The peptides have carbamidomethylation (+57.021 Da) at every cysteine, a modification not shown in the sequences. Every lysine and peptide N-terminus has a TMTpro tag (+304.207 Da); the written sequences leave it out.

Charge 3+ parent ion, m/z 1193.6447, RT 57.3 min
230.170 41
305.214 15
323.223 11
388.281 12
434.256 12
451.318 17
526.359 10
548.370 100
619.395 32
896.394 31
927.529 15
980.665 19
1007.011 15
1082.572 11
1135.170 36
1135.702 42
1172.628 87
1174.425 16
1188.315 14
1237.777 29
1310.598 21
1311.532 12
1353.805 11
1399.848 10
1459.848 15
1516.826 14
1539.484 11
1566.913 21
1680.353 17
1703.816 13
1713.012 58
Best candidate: EAM(ox)EDGEIDGNKVTLDWAKPK (confidence 0.90)
Mods: oxidation on M3 | Monoisotopic mass: 3577.9444 Da | Bond coverage: 9 of 20 | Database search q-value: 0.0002 | Precursor neutral mass: 3577.912 Da | Order not shown by the fragments: A2-D5, G6-D9, G10-V13, T14-D16
Fragment assignments: [(305.214, "tag ion"), (434.256, "b1+"), (451.318, "y1+"), (526.359, "y4++"), (548.370, "y2+"), (619.395, "y5++"), (896.394, "b5+"), (980.665, "y3+"), (1007.011, "b13++"), (1135.170, "y12++"), (1237.777, "y5+"), (1566.913, "y8+")]

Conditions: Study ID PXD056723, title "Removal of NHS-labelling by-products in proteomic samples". Species in the dataset: Homo sapiens and Bos taurus. The peptides result from digestion with trypsin. Fragment spectra were generated by HCD and measured on Orbitrap Ascend.